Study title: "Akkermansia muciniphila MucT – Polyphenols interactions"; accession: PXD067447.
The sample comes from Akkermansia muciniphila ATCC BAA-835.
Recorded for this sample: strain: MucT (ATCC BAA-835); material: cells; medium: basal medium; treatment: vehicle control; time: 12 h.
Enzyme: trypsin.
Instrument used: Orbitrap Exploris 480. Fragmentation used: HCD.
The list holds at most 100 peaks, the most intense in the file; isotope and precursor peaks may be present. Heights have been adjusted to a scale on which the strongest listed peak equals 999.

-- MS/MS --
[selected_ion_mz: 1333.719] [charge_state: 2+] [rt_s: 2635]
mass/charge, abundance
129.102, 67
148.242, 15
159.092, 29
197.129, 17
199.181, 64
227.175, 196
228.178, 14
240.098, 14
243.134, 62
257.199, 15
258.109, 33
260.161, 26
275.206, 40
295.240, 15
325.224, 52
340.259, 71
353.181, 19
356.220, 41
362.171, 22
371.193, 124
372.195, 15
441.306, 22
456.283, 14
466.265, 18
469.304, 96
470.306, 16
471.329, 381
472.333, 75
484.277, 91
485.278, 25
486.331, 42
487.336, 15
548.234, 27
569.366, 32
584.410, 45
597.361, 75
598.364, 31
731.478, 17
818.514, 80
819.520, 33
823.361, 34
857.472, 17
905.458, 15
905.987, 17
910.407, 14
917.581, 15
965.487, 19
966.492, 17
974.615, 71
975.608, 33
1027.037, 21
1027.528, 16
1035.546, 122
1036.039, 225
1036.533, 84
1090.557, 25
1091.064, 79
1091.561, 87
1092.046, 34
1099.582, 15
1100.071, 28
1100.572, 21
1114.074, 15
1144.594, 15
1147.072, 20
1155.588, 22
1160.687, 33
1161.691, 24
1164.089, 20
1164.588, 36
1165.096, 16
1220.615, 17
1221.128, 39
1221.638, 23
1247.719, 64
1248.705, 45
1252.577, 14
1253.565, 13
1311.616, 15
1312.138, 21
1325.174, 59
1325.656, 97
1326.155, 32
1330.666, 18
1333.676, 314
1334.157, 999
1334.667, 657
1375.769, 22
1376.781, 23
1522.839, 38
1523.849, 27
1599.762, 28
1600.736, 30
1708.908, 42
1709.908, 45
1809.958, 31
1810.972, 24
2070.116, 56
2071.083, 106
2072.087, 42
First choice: ILIEQPYTGEFQSWGVSFIPVKK (0.99)
Modified residues: none; Chemical formula: C128H192N28O34; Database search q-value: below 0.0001; Order not fixed by the main ion series: P6-Y7, G9-E10, P20-V21
Assigned peaks:
mz,ion
129.102,y1-H2O
159.092,imm. W
197.129,internal PV
199.181,a2
227.175,b2
228.178,b2 iso1
240.098,internal EQ-H2O
243.134,internal IE
257.199,y2-H2O
258.109,internal EQ
275.206,y2
325.224,internal PVK
340.259,b3
353.181,internal IEQ-H2O
356.220,internal LIE
362.171,internal PYT
371.193,internal IEQ
372.195,internal IEQ iso1
441.306,a4
469.304,b4
470.306,b4 iso1
471.329,y4
472.333,y4 iso1
484.277,internal LIEQ
485.278,internal LIEQ iso1
548.234,internal PYTGE
569.366,a5
584.410,y5
597.361,b5
598.364,b5 iso1
731.478,y6
818.514,y7
819.520,y7 iso1
857.472,b7
917.581,y8
974.615,y9
1027.037,y18-NH3++
1035.546,y18++
1036.039,y18++ iso1
1036.533,y18++ iso2
1090.557,y19-H2O++
1091.064,y19-NH3++
1091.561,y19-NH3++ iso1
1099.582,y19++
1144.594,b10
1155.588,y20-NH3++
1160.687,y10
1161.691,y10 iso1
1164.089,y20++
1164.588,y20++ iso1
1165.096,y20++ iso2
1220.615,y21++
1247.719,y11
1375.769,y12
1376.781,y12 iso1
1522.839,y13
1523.849,y13 iso1
1708.908,y15
1709.908,y15 iso1
1809.958,y16
1810.972,y16 iso1